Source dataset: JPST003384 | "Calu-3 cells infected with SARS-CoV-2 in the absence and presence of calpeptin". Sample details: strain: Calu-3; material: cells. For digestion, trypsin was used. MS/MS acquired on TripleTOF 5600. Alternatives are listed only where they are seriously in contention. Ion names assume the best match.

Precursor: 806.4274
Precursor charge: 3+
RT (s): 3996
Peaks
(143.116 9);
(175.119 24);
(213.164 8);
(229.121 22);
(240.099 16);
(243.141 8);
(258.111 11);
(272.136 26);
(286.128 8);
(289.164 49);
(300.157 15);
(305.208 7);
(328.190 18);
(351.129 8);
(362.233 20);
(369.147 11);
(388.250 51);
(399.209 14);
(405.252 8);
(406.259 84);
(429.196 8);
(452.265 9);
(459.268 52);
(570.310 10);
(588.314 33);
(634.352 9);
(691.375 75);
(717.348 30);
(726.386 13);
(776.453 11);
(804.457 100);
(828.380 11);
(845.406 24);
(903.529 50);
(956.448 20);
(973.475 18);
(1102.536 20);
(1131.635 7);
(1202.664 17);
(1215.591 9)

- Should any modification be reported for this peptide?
  Yes, list an iTRAQ 8-plex tag on the N-terminus.

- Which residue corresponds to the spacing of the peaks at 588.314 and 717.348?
  Spacing 129.034 -> glutamate (E), residue mass 129.043.

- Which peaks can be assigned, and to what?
  y1 175.119 | y2 289.164 | y4 459.268 | y5 588.314 | y6 717.348 | y7 845.406 | y8 973.475 | y10 1215.591 | b1 406.259 | b3 634.352 | b4 691.375 | b5 804.457 | b6 903.529 | b8 1131.635 | b9 1202.664 | y2-NH3 272.136 | y5-H2O 570.310 | y7-NH3 828.380 | y8-NH3 956.448 | int(LDA) 300.157 | int(DALE) 429.196

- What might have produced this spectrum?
  (+304.21)-TPMGIVLDALEQQEEGINR [0.99]